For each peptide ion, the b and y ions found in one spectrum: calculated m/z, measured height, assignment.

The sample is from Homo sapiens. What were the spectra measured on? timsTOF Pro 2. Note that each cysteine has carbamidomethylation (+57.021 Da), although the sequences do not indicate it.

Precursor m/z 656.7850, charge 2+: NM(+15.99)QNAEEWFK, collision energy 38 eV
262.086[49] [b2]
294.181[100] [y2]
390.144[54] [b3]
480.261[60] [y3]
575.224[42] [b5]
609.303[68] [y4]
704.267[78] [b6]
738.346[72] [y5]
809.383[76] [y6]
923.426[74] [y7]
1051.484[61] [y8]

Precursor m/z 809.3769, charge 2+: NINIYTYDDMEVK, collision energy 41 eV
228.134[44] [b2]
342.177[28] [b3]
455.261[77] [b4]
506.264[65] [y4]
618.325[25] [b5]
621.291[27] [y5]
719.372[57] [b6]
736.318[17] [y6]
882.436[15] [b7]
899.382[21] [y7]
997.463[21] [b8]
1000.429[29] [y8]
1163.493[100] [y9]
1276.577[14] [y10]
1372.573[41] [b11]
1390.620[37] [y11]

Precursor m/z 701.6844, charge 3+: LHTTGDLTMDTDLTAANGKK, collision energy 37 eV
251.150[72] [b2]
275.208[70] [y2]
352.198[61] [b3]
420.217[90] [b8^2]
510.267[78] [b5]
517.309[66] [y5]
588.346[66] [y6]
625.294[70] [b6]
683.338[99] [y13^2]
689.394[90] [y7]
738.378[53] [b7]
739.880[57] [y14^2]
758.353[100] [b14^2]
802.478[48] [y8]
829.391[43] [b16^2]
839.426[56] [b8]
876.428[36] [y17^2]
917.505[70] [y9]
970.466[56] [b9]
1018.553[45] [y10]
1085.493[34] [b10]
1264.620[10] [y12]
1301.568[42] [b12]
1365.668[9] [y13]

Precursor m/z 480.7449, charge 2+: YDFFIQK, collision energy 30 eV
279.098[67] [b2]
388.255[63] [y3]
426.166[62] [b3]
535.324[53] [y4]
573.234[43] [b4]
682.392[60] [y5]
686.318[52] [b5]
797.419[100] [y6]

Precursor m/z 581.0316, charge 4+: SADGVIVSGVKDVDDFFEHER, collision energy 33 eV
304.162[52] [y2]
490.217[70] [y7^2]
570.263[53] [y4]
597.265[31] [y9^2]
717.331[35] [y5]
840.387[63] [y14^2]
876.428[54] [b17^2]
889.921[45] [y15^2]
940.949[100] [b18^2]
946.463[33] [y16^2]
1094.454[33] [y8]
1308.549[42] [y10]

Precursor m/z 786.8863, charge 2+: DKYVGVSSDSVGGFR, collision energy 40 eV
244.129[100] [b2]
322.187[69] [y2]
379.209[47] [y3]
407.193[71] [b3]
436.230[50] [y4]
506.261[59] [b4]
535.299[49] [y5]
563.282[33] [b5]
622.331[69] [y6]
662.351[97] [b6]
737.358[16] [y7]
749.383[42] [b7]
824.390[50] [y8]
836.415[34] [b8]
911.422[46] [y9]
951.442[25] [b9]
1010.490[62] [y10]
1038.474[28] [b10]
1067.512[91] [y11]
1137.542[9] [b11]
1166.580[44] [y12]
1194.564[16] [b12]
1329.643[44] [y13]

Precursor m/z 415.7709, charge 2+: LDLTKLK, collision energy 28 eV
260.197[49] [y2]
342.202[37] [b3]
388.292[23] [y3]
443.250[96] [b4]
489.340[100] [y4]
571.345[51] [b5]
717.451[83] [y6]

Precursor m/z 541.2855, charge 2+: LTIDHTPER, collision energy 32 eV
401.214[67] [y3]
502.262[63] [y4]
639.321[100] [y5]
681.357[42] [b6]
754.348[62] [y6]
867.432[39] [y7]
968.480[33] [y8]

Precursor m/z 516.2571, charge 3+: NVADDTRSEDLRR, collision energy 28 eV
222.656[28] [y3^2]
280.169[27] [y4^2]
285.156[22] [b3]
400.183[16] [b4]
444.304[16] [y3]
466.257[20] [y7^2]
515.210[26] [b5]
516.781[25] [y8^2]
559.331[43] [y4]
574.294[40] [y9^2]
631.808[27] [y10^2]
667.326[100] [y11^2]
686.826[17] [b12^2]
716.861[28] [y12^2]
775.406[19] [y6]
988.433[29] [b9]
1103.460[18] [b10]